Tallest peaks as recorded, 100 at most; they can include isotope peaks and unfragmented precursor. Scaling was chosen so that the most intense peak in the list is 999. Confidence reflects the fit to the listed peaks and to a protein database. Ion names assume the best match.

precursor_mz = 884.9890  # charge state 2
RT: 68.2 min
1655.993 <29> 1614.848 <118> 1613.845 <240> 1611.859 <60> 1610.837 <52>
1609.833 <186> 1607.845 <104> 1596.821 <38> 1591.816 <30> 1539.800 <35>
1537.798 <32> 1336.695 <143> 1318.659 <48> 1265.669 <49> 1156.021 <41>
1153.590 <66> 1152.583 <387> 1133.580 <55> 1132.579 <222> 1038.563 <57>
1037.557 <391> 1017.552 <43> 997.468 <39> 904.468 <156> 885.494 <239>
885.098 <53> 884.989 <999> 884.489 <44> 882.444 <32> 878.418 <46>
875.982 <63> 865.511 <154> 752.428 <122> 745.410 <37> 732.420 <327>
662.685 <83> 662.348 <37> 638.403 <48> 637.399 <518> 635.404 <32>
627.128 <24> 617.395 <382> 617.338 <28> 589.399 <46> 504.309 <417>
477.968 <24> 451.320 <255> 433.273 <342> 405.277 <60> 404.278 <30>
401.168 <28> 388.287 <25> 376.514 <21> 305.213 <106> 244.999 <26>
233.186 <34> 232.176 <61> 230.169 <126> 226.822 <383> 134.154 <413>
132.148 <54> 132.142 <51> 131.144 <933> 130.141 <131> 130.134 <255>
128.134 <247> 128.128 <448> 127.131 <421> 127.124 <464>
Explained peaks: 451.320 [y1 +K(+304.21)]; 637.399 [y2 +W]; 752.428 [y3 +D]; 865.511 [y4 +L]; 1037.557 [y6 +GD]; 1152.583 [y7 +N(+0.98)]; 1265.669 [y8 +I]; 1336.695 [y9 +A]; 433.273 [b1 +(+304.21)-Q]; 504.309 [b2 +A]; 617.395 [b3 +I]; 732.420 [b4 +N(+0.98)]; 904.468 [b6 +GD]; 1017.552 [b7 +L]; 1132.579 [b8 +D]; 1318.659 [b9 +W]; 405.277 [a1]; 589.399 [a3]; 875.982 [p-H2O^2]; 884.989 [p^2]; 401.168 [IN(+0.98)GD internal]; 305.213 [intact tag]; 127.124 [reporter ion]; 127.131 [reporter ion]; 128.128 [reporter ion]; 128.134 [reporter ion]; 130.134 [reporter ion]; 130.141 [reporter ion]; 131.144 [reporter ion]; 132.142 [reporter ion]; 132.148 [reporter ion]; 134.154 [reporter ion]; 638.403 [y2+i]; 885.494 [p^2+i]; 1038.563 [y6+i]; 1133.580 [b8+i]; 1153.590 [y7+i]
Shortlist:
1) (+304.21)-QAIN(+0.98)GDLDWK(+304.21) (confidence 99%)
Modified residues: a TMTpro tag on the N-terminus, deamidation on N4 and a TMTpro tag on K10; Calculated mass: 1767.9652 Da; Mass error: -1.0 ppm; Intensity explained: 81%; Bond coverage: 8 of 9; Neutral mass: 1767.963 Da; Residues the ladder does not order: G5-D6

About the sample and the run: Digestion was done with trypsin. Measured on Orbitrap Fusion Lumos.